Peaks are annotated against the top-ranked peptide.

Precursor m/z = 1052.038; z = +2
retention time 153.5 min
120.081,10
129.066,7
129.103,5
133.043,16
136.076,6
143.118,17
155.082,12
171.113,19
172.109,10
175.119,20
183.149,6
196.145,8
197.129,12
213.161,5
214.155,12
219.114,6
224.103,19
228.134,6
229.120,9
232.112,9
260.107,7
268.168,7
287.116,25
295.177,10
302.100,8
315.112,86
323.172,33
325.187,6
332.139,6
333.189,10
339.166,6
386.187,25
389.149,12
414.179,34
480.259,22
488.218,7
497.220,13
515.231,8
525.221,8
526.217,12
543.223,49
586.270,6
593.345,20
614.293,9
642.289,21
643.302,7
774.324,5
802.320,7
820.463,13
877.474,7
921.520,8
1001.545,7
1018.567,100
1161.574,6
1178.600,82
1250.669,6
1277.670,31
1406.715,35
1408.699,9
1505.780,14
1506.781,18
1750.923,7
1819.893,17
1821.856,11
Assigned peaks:
175.12 → y1 +R
333.19 → y3 +GT
480.26 → y4 +F
593.35 → y5 +I
820.46 → y8 +GAV
921.52 → y9 +T
1018.57 → y10 +P
1178.60 → y11 +C(+57.02)
1277.67 → y12 +V
1406.72 → y13 +E
1505.78 → y14 +V
1819.89 → y17 +PGC(+57.02)
171.11 → b2 +GL
1001.55 → y10-NH3
1161.57 → y11-NH3
143.12 → a2
129.07 → internal-GA
155.08 → internal-PG
213.16 → internal-VI
228.13 → internal-GAV
229.12 → internal-VE
232.11 → internal-C(+57.02)V-CO
260.11 → internal-C(+57.02)V
268.17 → internal-LPG
315.11 → internal-PGC(+57.02)
389.15 → internal-C(+57.02)VE
414.18 → internal-PGC(+57.02)V
488.22 → internal-C(+57.02)VEV
543.22 → internal-PGC(+57.02)VE
642.29 → internal-PGC(+57.02)VEV
120.08 → imm(F)
133.04 → imm(C(cam))
1506.78 → y14 13C
Proposed peptide: GLLPGC(+57.02)VEVC(+57.02)PTGAVIFGTR
Assignment confidence: 99%
Modified residues: carbamidomethylation on C6 and carbamidomethylation on C10
Matched intensity: 70%
Cleavages seen: 13 of 19
Protein match: Hydrogenase-2 4fe-4s subunit (hybA, B4F2W8)
Protein positions: 194-213
Residues whose order the peaks leave open: G1-L2, P4-C6, G13-V15, G18-T19

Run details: The study's record names Candida albicans and Proteus mirabilis HI4320. Conditions of this sample: strain: HI4320; medium: KBM cell culture medium; treatment: none (unconditioned medium); time: 5 h. Peptides were produced with trypsin as the protease. Data acquired on Q Exactive HF.